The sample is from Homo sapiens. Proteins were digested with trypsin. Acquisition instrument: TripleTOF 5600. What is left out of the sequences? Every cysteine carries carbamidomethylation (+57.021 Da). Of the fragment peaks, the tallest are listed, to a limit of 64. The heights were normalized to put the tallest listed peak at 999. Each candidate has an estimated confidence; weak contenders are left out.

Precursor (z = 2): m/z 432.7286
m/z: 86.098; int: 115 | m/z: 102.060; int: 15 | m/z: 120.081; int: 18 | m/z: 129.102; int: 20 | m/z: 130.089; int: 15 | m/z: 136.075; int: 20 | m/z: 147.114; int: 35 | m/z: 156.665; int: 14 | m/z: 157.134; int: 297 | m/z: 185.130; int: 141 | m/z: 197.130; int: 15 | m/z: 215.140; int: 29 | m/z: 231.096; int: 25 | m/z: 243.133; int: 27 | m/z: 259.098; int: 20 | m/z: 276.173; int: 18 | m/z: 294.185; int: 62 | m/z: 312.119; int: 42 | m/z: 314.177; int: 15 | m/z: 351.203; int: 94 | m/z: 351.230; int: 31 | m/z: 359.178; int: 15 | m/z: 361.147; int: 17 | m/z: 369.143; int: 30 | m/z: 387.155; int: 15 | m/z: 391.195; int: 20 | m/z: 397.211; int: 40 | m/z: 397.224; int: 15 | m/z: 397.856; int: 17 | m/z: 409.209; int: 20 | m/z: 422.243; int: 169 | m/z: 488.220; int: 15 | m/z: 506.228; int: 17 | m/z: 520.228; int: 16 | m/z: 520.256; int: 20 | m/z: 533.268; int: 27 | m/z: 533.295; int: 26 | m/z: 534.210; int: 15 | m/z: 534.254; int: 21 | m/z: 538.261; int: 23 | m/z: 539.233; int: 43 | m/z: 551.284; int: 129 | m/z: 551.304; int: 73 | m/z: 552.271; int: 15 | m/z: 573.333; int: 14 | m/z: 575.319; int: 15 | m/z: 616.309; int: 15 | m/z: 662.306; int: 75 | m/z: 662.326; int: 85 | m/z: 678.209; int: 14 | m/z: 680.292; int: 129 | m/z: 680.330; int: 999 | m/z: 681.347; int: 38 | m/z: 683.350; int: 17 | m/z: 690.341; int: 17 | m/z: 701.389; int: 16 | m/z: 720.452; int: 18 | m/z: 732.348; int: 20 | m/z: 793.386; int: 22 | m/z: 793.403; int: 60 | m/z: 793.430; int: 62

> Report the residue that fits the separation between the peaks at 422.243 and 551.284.
The difference is 129.041, which corresponds to glutamate (E), residue mass 129.043.

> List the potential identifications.
#1 ALEEAGFK, 0.99

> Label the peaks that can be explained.
147.114: y1; 294.185: y2; 351.203: y3; 422.243: y4; 551.284: y5; 680.330: y6; 793.403: y7; 397.211: y7^2+; 185.130: b2; 314.177: b3; 129.102: y1-H2O; 130.089: y1-NH3; 276.173: y2-H2O; 533.268: y5-H2O; 534.254: y5-NH3; 662.326: y6-H2O; 157.134: a2; 215.140: internal LE-CO; 243.133: internal LE; 387.155: internal EEAG; 86.098: imm(L/I); 120.081: imm(F)

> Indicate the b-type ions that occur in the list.
b2 and b3.

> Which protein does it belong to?
Calpain-2 catalytic subunit (CAPN2, P17655), residues 630 to 637.

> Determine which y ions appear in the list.
y1, y2, y3, y4, y5, y6 and y7.